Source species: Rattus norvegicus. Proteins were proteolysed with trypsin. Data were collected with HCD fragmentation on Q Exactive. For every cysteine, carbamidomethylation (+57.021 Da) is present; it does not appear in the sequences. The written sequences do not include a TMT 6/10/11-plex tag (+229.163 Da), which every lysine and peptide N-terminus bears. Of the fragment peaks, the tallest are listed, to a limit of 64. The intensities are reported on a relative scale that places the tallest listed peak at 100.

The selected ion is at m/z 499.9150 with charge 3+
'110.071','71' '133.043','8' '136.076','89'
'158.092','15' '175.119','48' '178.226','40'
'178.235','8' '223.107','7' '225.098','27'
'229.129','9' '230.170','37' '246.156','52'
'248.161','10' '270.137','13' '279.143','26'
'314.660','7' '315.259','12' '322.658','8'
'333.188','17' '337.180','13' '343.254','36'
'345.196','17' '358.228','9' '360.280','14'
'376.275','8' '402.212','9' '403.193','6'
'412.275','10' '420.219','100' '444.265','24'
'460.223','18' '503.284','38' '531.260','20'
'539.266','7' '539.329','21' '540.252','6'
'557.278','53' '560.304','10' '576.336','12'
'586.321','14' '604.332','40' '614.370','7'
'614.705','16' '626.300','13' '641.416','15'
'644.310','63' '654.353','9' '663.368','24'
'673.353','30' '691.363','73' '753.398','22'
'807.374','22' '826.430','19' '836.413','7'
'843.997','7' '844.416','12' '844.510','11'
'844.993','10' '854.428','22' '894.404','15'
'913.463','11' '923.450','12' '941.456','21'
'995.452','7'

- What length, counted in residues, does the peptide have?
  It contains 11 residues.

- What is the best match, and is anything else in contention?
  LCTSYSHSSAR
Confidence: 99%

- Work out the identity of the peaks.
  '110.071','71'[imm. H] '133.043','8'[imm. C(cam)] '136.076','89'[imm. Y]
'158.092','15'[y1-NH3] '175.119','48'[y1] '178.226','40'[none]
'178.235','8'[none] '223.107','7'[none] '225.098','27'[internal SH]
'229.129','9'[y2-NH3] '230.170','37'[intact tag] '246.156','52'[y2]
'248.161','10'[none] '270.137','13'[y5-H2O++] '279.143','26'[y5++]
'314.660','7'[none] '315.259','12'[a1] '322.658','8'[y6++]
'333.188','17'[y3] '337.180','13'[none] '343.254','36'[b1]
'345.196','17'[none] '358.228','9'[none] '360.280','14'[none]
'376.275','8'[none] '402.212','9'[y4-H2O] '403.193','6'[y4-NH3]
'412.275','10'[none] '420.219','100'[y4] '444.265','24'[none]
'460.223','18'[none] '503.284','38'[b2] '531.260','20'[none]
'539.266','7'[y5-H2O] '539.329','21'[none] '540.252','6'[y5-NH3]
'557.278','53'[y5] '560.304','10'[none] '576.336','12'[a3]
'586.321','14'[b3-H2O] '604.332','40'[b3] '614.370','7'[none]
'614.705','16'[none] '626.300','13'[y6-H2O] '641.416','15'[none]
'644.310','63'[y6] '654.353','9'[none] '663.368','24'[a4]
'673.353','30'[b4-H2O] '691.363','73'[b4] '753.398','22'[none]
'807.374','22'[y7] '826.430','19'[a5] '836.413','7'[b5-H2O]
'843.997','7'[none] '844.416','12'[none] '844.510','11'[none]
'844.993','10'[none] '854.428','22'[b5] '894.404','15'[y8]
'913.463','11'[a6] '923.450','12'[b6-H2O] '941.456','21'[b6]
'995.452','7'[y9]

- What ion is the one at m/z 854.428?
  Ion: b5. m/z: 854.428. Corresponds to the first 5 residues (LCTSY), charge 1+.

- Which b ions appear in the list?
  b1, b2, b3, b4, b5 and b6.